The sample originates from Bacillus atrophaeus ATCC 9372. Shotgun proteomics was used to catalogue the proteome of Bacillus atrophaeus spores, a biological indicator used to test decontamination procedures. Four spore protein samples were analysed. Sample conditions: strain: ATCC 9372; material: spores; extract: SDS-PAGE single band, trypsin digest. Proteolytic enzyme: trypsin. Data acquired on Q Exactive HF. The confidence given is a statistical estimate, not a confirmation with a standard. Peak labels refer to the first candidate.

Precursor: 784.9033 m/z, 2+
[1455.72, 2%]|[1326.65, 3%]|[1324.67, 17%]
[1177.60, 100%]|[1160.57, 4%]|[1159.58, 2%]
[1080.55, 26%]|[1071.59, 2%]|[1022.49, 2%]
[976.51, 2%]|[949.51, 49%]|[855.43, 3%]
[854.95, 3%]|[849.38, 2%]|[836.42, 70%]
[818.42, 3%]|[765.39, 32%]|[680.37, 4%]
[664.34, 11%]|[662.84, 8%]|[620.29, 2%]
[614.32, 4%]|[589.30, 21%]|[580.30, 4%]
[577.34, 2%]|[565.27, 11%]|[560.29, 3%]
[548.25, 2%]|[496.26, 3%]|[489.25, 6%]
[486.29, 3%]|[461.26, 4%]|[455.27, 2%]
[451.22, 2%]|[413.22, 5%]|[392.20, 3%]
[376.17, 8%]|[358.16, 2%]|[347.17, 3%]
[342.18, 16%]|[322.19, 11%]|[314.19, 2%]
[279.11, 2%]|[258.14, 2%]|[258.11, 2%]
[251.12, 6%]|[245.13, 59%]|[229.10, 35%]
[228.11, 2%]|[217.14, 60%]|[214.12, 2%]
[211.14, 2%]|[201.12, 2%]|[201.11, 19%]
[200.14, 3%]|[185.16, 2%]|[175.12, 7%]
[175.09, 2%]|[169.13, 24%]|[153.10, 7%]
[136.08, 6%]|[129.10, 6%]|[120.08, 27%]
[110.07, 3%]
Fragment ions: 120.08 imm(F) | 175.12 y(1) | 201.11 internal PM-28 | 201.12 internal TV | 214.12 internal VN | 217.14 a(2) | 229.10 internal PM | 245.13 b(2) | 251.12 internal MF-28 | 279.11 internal MF | 322.19 y(2) | 342.18 internal PMI | 376.17 internal MFP | 392.20 b(3) | 413.22 internal PMIA | 461.26 a(4) | 489.25 b(4) | 565.27 y(4) | 580.30 y(10)-18^2+ | 589.30 y(10)^2+ | 620.29 b(5) | 662.84 y(11)^2+ | 664.34 y(5) | 765.39 y(6) | 818.42 y(7)-18 | 836.42 y(7) | 949.51 y(8) | 1080.55 y(9) | 1159.58 y(10)-18 | 1160.57 y(10)-17 | 1177.60 y(10) | 1324.67 y(11)
Proposed sequence: IMFPMIATVNEFR (prob. 99%)
PTMs: none; Elemental formula: C72H113N17O18S2; Error: +1.9 ppm; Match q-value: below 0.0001; From protein: Phosphoenolpyruvate-protein phosphotransferase (BATR1942_04720, A0ABM5LVL8); Position in protein: 388-400; Protein's organism: Bacillus atrophaeus; Observed mass: 1567.792 Da